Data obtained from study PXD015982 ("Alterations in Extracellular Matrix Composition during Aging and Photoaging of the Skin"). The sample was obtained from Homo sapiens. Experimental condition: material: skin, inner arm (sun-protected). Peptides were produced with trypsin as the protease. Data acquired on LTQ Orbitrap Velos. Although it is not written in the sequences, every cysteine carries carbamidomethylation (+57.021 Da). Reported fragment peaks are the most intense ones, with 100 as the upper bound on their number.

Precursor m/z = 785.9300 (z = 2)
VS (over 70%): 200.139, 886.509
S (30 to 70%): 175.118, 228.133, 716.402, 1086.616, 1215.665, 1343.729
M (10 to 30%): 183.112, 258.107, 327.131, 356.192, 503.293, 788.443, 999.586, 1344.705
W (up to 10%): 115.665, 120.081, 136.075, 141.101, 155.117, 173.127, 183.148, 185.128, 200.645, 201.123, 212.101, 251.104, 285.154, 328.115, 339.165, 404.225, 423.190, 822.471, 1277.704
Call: NIQESIVANVVSAAR (0.99)
Modifications: none
Chemical formula: C66H115N21O23
Matched intensity: 81%
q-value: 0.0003
From protein: Isoform 2 of Synaptopodin-2 (SYNPO2, Q9UMS6-2)
Location: 1151-1165
Fragment assignments: 200.139 [a2]; 886.509 [y9]; 1086.616 [y11]; 1215.665 [y12]; 716.402 [y7]; 175.118 [y1]; 1343.729 [y13]; 228.133 [b2]; 999.586 [y10]; 503.293 [y5]; 258.107 [int QE]; 183.112 [int SI-18]; 356.192 [b3]; 285.154 [int VAN]; 404.225 [y4]; 201.123 [int SI]; 339.165 [b3-17]; 173.127 [int SI-28]